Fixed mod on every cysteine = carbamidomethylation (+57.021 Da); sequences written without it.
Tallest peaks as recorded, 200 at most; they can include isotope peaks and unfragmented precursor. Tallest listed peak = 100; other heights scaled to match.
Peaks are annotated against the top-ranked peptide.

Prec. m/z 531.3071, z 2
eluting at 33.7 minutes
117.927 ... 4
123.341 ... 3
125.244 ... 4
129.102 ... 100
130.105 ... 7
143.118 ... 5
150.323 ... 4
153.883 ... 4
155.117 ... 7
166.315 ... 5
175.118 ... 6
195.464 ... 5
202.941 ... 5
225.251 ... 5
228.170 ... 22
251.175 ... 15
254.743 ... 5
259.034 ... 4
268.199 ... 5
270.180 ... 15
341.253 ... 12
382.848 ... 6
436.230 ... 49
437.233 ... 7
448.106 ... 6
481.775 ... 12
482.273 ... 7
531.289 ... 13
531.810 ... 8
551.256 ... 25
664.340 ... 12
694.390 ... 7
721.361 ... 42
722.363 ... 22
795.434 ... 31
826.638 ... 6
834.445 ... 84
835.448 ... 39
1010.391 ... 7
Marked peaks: y1 = 175.118, b2 = 228.170, b3 = 341.253, y4 = 436.230, y4 13C = 437.233, y9(2+) = 481.775, y9(2+) 13C = 482.273, y5 = 551.256, y6 = 664.340, y7 = 721.361, y7 13C = 722.363, y8 = 834.445, y8 13C = 835.448
Rank 1: VKLGIN(+0.98)GFGR (prob. 99%)
Modifications: deamidation on N6
Formula: C48H80N14O13
Precursor mass error: -3.1 ppm
Share of listed intensity explained: 54%
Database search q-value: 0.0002
Protein match: Glyceraldehyde-3-phosphate dehydrogenase (Fjoh_4590, A5FB24)
Species: Flavobacterium johnsoniae
Measured neutral mass: 1060.600 Da

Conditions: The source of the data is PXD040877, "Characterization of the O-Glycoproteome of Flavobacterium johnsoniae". Taxonomy: Flavobacterium johnsoniae UW101. Conditions of this sample: strain: UW101; extract: SDS-PAGE gel bands, trypsin digest. Protease used: trypsin. Analysis was carried out on Orbitrap Fusion Lumos.